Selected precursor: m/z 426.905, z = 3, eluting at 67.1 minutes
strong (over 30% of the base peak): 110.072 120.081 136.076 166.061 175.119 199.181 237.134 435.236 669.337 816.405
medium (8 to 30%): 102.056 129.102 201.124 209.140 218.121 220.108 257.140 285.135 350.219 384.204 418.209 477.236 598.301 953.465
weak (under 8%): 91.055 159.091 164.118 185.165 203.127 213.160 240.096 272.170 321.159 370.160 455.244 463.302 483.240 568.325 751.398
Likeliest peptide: LIVHFAYPYR [0.99]
PTMs: none
Chemical formula: C64H91N15O13
Calculated monoisotopic mass: 1277.6921 Da
Explained intensity: 86%
Bond coverage: 6 of 9
Source protein: Type II toxin-antitoxin system HigB family toxin (Pden_0264, A1AYN4)
Neutral mass: 1277.693 Da
Peaks accounted for:
110.072 → H immonium
120.081 → F immonium
136.076 → Y immonium
175.119 → y1
185.165 → internal IV-CO
199.181 → a2
209.140 → internal VH-CO
213.160 → internal IV
218.121 → y3^2
237.134 → internal VH
257.140 → internal HF-CO
285.135 → internal HF
321.159 → y2-NH3
350.219 → internal IVH
384.204 → internal VHF
418.209 → y3-NH3
435.236 → y3
455.244 → internal VHFA
463.302 → b4
477.236 → y7^2
598.301 → y4
669.337 → y5
816.405 → y6
953.465 → y7

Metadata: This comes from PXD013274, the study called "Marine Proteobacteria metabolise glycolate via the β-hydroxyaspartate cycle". The biological source of the sample is Paracoccus denitrificans PD1222. The sample: strain: PD1222; material: cells; time: mid-exponential phase; extract: SDS lysate, tryptic peptides (SP3). The sample was digested using trypsin. The instrument used was Q Exactive.